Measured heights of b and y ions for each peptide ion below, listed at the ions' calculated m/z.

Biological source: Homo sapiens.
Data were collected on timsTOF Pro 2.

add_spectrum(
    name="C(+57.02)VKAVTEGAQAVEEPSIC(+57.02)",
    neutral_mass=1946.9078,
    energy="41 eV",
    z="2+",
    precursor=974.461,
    data=[(292.133, 0.542, "y2"), (379.165, 0.263, "y3"), (388.201, 0.636, "b3"), (459.238, 0.085, "b4"), (476.217, 1.000, "y4"), (558.307, 0.178, "b5"), (605.260, 0.466, "y5"), (659.354, 0.195, "b6"), (734.303, 0.102, "y6"), (788.397, 0.085, "b7"), (833.371, 0.186, "y7"), (904.408, 0.508, "y8"), (916.456, 0.415, "b9"), (1044.514, 0.305, "b10"), (1115.551, 0.195, "b11"), (1160.525, 0.203, "y11"), (1214.620, 0.195, "b12"), (1289.568, 0.093, "y12"), (1343.662, 0.212, "b13"), (1390.615, 0.347, "y13"), (1472.705, 0.458, "b14")]
)

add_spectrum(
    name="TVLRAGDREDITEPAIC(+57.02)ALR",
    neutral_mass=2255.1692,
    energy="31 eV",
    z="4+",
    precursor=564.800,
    data=[(271.176, 0.433, "b5++"), (288.203, 0.248, "y2"), (359.240, 0.217, "y3"), (400.726, 0.388, "y7++"), (519.271, 1.000, "y4"), (557.286, 0.535, "b10++"), (613.828, 0.274, "b11++"), (632.355, 0.312, "y5"), (664.352, 0.274, "b12++"), (703.392, 0.070, "y6"), (713.394, 0.357, "b7"), (728.873, 0.535, "b13++"), (777.400, 0.159, "b14++"), (800.445, 0.344, "y7"), (812.918, 0.140, "b15++"), (858.423, 0.198, "y15++"), (1258.646, 0.070, "y11")]
)

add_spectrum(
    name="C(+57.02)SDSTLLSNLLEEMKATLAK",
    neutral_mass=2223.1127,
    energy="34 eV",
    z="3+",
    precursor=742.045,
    data=[(724.395, 0.362, "y13++"), (777.345, 0.931, "b7"), (780.937, 0.741, "y14++"), (837.479, 0.172, "y15++"), (891.497, 1.000, "y8"), (989.032, 0.896, "y18++"), (1020.539, 0.362, "y9"), (1032.548, 0.414, "y19++"), (1133.623, 0.793, "y10")]
)

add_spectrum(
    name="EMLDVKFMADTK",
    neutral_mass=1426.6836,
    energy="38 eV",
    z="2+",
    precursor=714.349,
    data=[(248.160, 0.506, "y2"), (261.090, 0.129, "b2"), (374.174, 0.776, "b3"), (434.225, 0.635, "y4"), (489.201, 1.000, "b4"), (565.265, 0.412, "y5"), (588.270, 0.706, "b5"), (712.333, 0.282, "y6"), (716.365, 0.565, "b6"), (840.428, 0.824, "y7"), (939.497, 0.118, "y8"), (994.474, 0.388, "b8"), (1054.524, 0.282, "y9"), (1167.608, 0.341, "y10"), (1180.538, 0.118, "b10"), (1298.648, 0.835, "y11")]
)

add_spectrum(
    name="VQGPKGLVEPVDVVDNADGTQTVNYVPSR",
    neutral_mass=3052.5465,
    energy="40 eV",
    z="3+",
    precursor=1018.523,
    data=[(359.204, 1.000, "y3"), (458.272, 0.586, "y4"), (503.290, 0.195, "b10++"), (510.303, 0.078, "b5"), (610.338, 0.188, "b12++"), (621.336, 0.281, "y5"), (659.872, 0.094, "b13++"), (668.828, 0.188, "y12++"), (704.347, 0.203, "y13++"), (709.406, 0.258, "b14++"), (735.378, 0.227, "y6"), (779.477, 0.078, "b8"), (823.941, 0.117, "b16++"), (834.447, 0.305, "y7"), (859.460, 0.258, "b17++"), (908.520, 0.203, "b9"), (916.973, 0.086, "b18++"), (935.495, 0.375, "y8"), (945.484, 0.203, "b19++"), (1060.037, 0.164, "b21++"), (1063.553, 0.164, "y9"), (1104.641, 0.227, "b11"), (1160.095, 0.367, "b23++"), (1164.601, 0.219, "y10"), (1217.116, 0.477, "b24++"), (1221.622, 0.086, "y11"), (1298.648, 0.414, "b25++"), (1318.737, 0.078, "b13"), (1336.649, 0.391, "y12"), (1348.182, 0.523, "b26++"), (1385.206, 0.430, "y26++"), (1417.805, 0.414, "b14")]
)

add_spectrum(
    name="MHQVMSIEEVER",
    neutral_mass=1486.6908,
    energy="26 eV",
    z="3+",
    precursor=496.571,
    data=[(269.107, 0.811, "b2"), (304.162, 0.748, "y2"), (357.657, 0.099, "b6++"), (397.165, 0.541, "b3"), (403.230, 0.423, "y3"), (496.234, 0.604, "b4"), (532.273, 0.406, "y4"), (627.274, 0.441, "b5"), (661.315, 1.000, "y5"), (714.306, 0.090, "b6"), (774.399, 0.432, "y6"), (861.431, 0.504, "y7"), (956.433, 0.261, "b8"), (992.472, 0.126, "y8")]
)

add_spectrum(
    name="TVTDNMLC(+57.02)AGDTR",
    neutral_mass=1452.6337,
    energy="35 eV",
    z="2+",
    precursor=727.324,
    data=[(201.123, 0.160, "b2"), (276.167, 0.215, "y2"), (391.194, 0.288, "y3"), (417.198, 0.485, "b4"), (448.215, 0.374, "y4"), (519.252, 0.337, "y5"), (531.241, 0.282, "b5"), (662.281, 0.141, "b6"), (679.283, 1.000, "y6"), (775.365, 0.166, "b7"), (792.367, 0.509, "y7"), (923.407, 0.166, "y8"), (935.396, 0.190, "b8"), (1006.433, 0.061, "b9"), (1037.450, 0.460, "y9"), (1152.477, 0.135, "y10"), (1253.525, 0.693, "y11")]
)

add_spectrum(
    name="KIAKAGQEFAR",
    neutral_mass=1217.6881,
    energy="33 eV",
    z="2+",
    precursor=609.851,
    data=[(512.355, 0.523, "b5"), (569.377, 0.180, "b6"), (650.326, 0.529, "y5"), (707.347, 1.000, "y6"), (1044.584, 0.140, "b10")]
)

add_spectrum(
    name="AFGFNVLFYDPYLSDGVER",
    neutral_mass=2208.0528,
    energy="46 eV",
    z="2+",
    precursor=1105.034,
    data=[(423.203, 0.526, "b4"), (460.251, 0.154, "y4"), (537.246, 0.295, "b5"), (575.278, 0.141, "y5"), (636.314, 0.961, "b6"), (662.310, 0.269, "y6"), (749.398, 0.551, "b7"), (775.394, 0.128, "y7"), (896.466, 0.128, "b8"), (938.458, 0.718, "y8"), (1035.510, 1.000, "y9"), (1150.537, 0.474, "y10"), (1174.557, 0.141, "b10"), (1271.609, 0.628, "b11"), (1313.601, 0.923, "y11"), (1460.669, 0.359, "y12"), (1573.753, 0.141, "y13"), (1634.789, 0.551, "b14")]
)

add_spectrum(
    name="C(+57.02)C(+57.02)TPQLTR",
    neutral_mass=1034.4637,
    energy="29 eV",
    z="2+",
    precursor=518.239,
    data=[(276.167, 0.092, "y2"), (321.069, 0.077, "b2"), (389.251, 0.718, "y3"), (422.116, 0.352, "b3"), (517.309, 0.239, "y4"), (614.362, 1.000, "y5"), (715.410, 0.373, "y6"), (875.440, 0.169, "y7")]
)

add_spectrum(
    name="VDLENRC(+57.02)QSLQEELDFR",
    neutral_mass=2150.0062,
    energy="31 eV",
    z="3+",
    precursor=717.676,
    data=[(215.103, 0.062, "b2"), (322.187, 1.000, "y2"), (328.187, 0.250, "b3"), (364.190, 0.275, "b6++"), (437.214, 0.394, "y3"), (444.206, 0.125, "b7++"), (457.229, 0.162, "b4"), (468.725, 0.369, "y7++"), (508.235, 0.194, "b8++"), (525.267, 0.288, "y8++"), (550.298, 0.356, "y4"), (551.751, 0.525, "b9++"), (571.272, 0.162, "b5"), (608.293, 0.400, "b10++"), (672.322, 0.150, "b11++"), (679.341, 0.656, "y5"), (712.827, 0.213, "y11++"), (727.373, 0.088, "b6"), (736.844, 0.288, "b12++"), (801.365, 0.319, "b13++"), (808.384, 0.337, "y6"), (847.899, 0.219, "y13++"), (857.907, 0.375, "b14++"), (887.404, 0.131, "b7"), (912.421, 0.431, "y14++"), (936.442, 0.731, "y7"), (968.963, 0.225, "y15++"), (1015.463, 0.475, "b8"), (1026.476, 0.250, "y16++"), (1049.526, 0.356, "y8"), (1102.495, 0.256, "b9"), (1136.558, 0.069, "y9"), (1215.579, 0.062, "b10")]
)

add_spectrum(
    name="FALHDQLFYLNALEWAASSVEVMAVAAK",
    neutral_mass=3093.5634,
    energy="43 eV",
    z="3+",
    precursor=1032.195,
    data=[(469.256, 0.688, "b4"), (568.282, 1.000, "b9++"), (590.333, 0.375, "y6"), (624.824, 0.469, "b10++"), (689.401, 0.625, "y7"), (717.364, 0.750, "b12++"), (773.906, 0.172, "b13++"), (818.444, 0.781, "y8"), (825.425, 0.578, "b7"), (838.428, 0.938, "b14++"), (966.986, 0.453, "b16++"), (972.494, 0.406, "b8"), (1002.504, 0.828, "b17++"), (1004.544, 0.453, "y10"), (1091.577, 0.156, "y11"), (1162.614, 0.688, "y12"), (1233.651, 0.203, "y13"), (1248.641, 0.406, "b10"), (1419.730, 0.734, "y14"), (1548.773, 0.453, "y15")]
)

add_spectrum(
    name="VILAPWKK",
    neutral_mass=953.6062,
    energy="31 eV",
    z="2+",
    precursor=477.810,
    data=[(275.208, 0.526, "y2"), (326.244, 0.495, "b3"), (461.287, 0.587, "y3"), (558.340, 0.794, "y4"), (629.377, 0.742, "y5"), (742.461, 1.000, "y6"), (855.545, 0.381, "y7")]
)